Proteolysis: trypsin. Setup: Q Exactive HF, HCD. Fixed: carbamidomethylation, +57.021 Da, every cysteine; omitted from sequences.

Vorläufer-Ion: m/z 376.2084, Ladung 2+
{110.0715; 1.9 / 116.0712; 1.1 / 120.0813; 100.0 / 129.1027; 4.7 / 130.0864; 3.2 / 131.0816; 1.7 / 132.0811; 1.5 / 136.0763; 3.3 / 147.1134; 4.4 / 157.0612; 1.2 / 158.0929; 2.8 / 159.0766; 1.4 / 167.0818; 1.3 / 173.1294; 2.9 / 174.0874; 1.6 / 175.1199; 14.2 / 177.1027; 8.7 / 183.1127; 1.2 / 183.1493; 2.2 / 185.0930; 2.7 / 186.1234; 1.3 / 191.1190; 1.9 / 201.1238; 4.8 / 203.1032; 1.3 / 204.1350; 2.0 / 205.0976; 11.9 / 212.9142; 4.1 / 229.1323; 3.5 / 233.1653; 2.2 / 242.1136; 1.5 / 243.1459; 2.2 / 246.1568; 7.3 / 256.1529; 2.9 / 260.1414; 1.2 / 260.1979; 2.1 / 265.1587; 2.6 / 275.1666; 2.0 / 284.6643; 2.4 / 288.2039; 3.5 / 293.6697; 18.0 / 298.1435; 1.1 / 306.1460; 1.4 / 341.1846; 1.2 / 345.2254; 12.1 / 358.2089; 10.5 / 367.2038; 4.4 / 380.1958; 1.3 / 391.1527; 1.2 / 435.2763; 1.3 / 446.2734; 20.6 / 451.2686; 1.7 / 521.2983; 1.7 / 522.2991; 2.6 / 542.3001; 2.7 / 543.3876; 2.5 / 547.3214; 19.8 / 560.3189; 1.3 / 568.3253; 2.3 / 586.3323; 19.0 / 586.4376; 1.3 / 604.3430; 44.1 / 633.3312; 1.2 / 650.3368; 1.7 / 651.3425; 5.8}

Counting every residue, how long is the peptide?
7 residues.

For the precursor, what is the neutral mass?
That works out to 750.402 Da: (m/z − 1.00728) × 2.

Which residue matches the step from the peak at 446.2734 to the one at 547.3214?
Gap 101.0480: threonine (T), residue mass 101.0477.

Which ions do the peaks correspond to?
175.1199 = y1 +R, 246.1568 = y2 +A, 345.2254 = y3 +V, 446.2734 = y4 +T, 547.3214 = y5 +T, 604.3430 = y6 +G, 205.0976 = b2 +FG, 306.1460 = b3 +T, 158.0929 = y1-NH3, 229.1323 = y2-NH3, 265.1587 = y5-H2O²⁺, 586.3323 = y6-H2O, 293.6697 = y6-H2O²⁺, 177.1027 = a2, 367.2038 = p-H2O²⁺, 131.0816 = internal GT-CO, 159.0766 = internal GT, 173.1294 = internal TV-CO, 183.1127 = internal TV-H2O, 185.0930 = internal TT-H2O, 201.1238 = internal TV, 203.1032 = internal TT, 120.0813 = immonium F

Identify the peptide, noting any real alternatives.
FGTTVAR (confidence 0.99)